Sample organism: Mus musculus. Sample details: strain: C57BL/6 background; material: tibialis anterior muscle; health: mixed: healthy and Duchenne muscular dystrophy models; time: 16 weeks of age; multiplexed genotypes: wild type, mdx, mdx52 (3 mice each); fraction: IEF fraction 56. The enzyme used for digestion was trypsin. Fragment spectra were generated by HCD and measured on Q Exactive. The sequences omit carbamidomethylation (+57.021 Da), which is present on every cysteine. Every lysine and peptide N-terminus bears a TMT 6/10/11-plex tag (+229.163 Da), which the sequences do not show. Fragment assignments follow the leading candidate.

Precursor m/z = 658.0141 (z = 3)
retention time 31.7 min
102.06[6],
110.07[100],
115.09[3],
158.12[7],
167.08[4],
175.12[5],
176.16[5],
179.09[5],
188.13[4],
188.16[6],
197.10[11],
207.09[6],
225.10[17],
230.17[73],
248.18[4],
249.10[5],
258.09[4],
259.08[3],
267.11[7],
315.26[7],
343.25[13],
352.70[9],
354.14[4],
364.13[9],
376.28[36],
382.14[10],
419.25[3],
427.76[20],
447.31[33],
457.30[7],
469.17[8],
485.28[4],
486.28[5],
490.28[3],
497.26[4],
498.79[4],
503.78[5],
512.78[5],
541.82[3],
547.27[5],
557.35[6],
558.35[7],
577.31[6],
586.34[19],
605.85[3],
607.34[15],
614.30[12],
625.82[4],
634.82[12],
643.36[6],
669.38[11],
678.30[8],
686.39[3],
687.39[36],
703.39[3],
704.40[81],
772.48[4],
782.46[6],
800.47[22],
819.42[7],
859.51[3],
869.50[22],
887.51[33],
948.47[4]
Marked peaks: y1 = 376.28 | y2 = 447.31 | y3 = 607.34 | y4 = 704.40 | y4²⁺ = 352.70 | y5 = 819.42 | y6 = 948.47 | b1 = 343.25 | b2 = 457.30 | b3 = 586.34 | b4 = 687.39 | b5 = 800.47 | b6 = 887.51 | b7²⁺ = 512.78 | b8²⁺ = 577.31 | b9²⁺ = 634.82 | y4-H2O = 686.39 | b4-H2O = 669.38 | b5-H2O = 782.46 | b6-H2O = 869.50 | b7-H2O²⁺ = 503.78 | b9-H2O²⁺ = 625.82 | a1 = 315.26 | a3 = 558.35 | a5 = 772.48 | a6 = 859.51 | SH-CO internal = 197.10 | SH-H2O internal = 207.09 | SH internal = 225.10 | HE-H2O internal = 249.10 | PC internal = 258.09 | HE internal = 267.11 | SHE internal = 354.14 | HED-H2O internal = 364.13 | HED internal = 382.14 | SHED internal = 469.17 | imm(E) = 102.06 | imm(H) = 110.07 | cleaved tag = 230.17
Likeliest peptide: INETISHEDPCAK [0.99]
Molecular formula: C78[13C]8H140N20[15N]2O28S; Calculated mass: 1971.0137 Da; Precursor mass error: +3.4 ppm; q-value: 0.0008; Stretches of unproven order: none